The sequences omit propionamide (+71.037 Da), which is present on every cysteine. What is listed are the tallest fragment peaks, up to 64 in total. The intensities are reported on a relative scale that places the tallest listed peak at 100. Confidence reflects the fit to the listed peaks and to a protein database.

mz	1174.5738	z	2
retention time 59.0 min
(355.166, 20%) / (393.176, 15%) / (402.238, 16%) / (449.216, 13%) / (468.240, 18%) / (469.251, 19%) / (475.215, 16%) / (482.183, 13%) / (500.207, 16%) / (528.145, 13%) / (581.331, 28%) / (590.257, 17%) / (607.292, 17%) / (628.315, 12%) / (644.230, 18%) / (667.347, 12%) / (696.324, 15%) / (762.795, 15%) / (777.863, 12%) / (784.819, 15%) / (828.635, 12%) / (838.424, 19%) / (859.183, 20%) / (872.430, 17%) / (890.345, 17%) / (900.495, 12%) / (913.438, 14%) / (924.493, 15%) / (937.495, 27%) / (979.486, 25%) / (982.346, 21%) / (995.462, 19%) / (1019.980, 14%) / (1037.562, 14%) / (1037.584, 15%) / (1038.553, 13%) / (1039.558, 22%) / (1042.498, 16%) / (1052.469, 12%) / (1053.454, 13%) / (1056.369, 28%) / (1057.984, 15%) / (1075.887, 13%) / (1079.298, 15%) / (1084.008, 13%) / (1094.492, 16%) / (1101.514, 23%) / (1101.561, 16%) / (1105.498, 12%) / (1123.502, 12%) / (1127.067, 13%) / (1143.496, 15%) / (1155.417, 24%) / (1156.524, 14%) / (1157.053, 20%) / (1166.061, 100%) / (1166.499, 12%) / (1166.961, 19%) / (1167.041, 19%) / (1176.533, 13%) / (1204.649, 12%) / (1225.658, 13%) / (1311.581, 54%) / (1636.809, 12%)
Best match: IPAADLSQQISTAGTEASGTGNMK (high)
Modifications: none | Molecular formula: C96H162N28O38S | Calculated monoisotopic mass: 2347.1326 Da | Mass error: +0.2 ppm | Share of listed intensity explained: 31% | Backbone bonds with an ion: 9 of 23 | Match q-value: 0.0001 | Precursor neutral mass: 2347.133 Da | Specificity: one end was not made by the enzyme | Order taken from the database: I1-D5, S7-Q9, S11-T12, T15-S18, G19-T20, G21-K24
Peak identities: y4 449.22, b5 468.24, b6 581.33, y6-17 590.26, y6 607.29, b9 924.49, y10 995.46, b10 1037.56, y11 1052.47, y12-18 1105.50, y12 1123.50, precursor-17^2 1166.06, b12 1225.66, y14 1311.58, b17-18 1636.81

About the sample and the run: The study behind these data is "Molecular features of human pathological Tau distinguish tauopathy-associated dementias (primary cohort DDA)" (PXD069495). The sample was taken from Homo sapiens. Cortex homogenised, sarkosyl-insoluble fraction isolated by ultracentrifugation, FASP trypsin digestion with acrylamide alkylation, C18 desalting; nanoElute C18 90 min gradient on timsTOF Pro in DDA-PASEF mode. Sample conditions: material: cerebral cortex; clinical group: Alzheimer disease; extract: sarkosyl-insoluble fraction. Proteolysis was carried out with trypsin. The measurements were made on timsTOF Pro.